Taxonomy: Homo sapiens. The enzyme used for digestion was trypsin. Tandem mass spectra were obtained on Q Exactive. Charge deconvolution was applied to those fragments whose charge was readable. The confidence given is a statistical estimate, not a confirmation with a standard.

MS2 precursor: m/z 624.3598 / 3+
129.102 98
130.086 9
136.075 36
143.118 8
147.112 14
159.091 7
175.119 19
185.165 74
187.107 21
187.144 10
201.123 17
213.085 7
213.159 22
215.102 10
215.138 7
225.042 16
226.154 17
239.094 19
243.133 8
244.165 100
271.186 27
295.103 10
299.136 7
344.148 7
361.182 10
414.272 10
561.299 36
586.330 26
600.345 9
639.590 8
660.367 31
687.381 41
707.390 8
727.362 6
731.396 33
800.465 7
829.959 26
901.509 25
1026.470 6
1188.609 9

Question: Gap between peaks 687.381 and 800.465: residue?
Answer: Gap: 113.084 | Match: leucine or isoleucine (L/I) | Residue mass: 113.084

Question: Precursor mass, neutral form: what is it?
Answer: The value is 1870.058 Da, the product of (m/z − 1.00728) and 3.

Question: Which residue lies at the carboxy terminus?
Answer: Lysine, symbol K.

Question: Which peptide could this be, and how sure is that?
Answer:
1) VIKVDKDTATLSWGLPK	99%

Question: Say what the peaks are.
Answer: 147.112 y1, 244.165 y2, 414.272 y4, 600.345 y5, 687.381 y6, 800.465 y7, 901.509 y8, 829.959 y15(2+), 213.159 b2, 129.102 y1-H2O, 130.086 y1-NH3, 226.154 y2-H2O, 185.165 a2, 187.107 int VD-CO, 187.144 int TL-CO, 201.123 int LS, 215.102 int VD, 215.138 int TL, 159.091 W immonium

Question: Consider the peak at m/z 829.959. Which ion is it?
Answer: The m/z 829.959 peak is y15(2+), meaning the last 15 residues (KVDKDTATLSWGLPK), charge 2+.

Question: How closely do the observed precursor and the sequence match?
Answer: Using the theoretical m/z of 624.3594, one obtains an error of +0.6 ppm.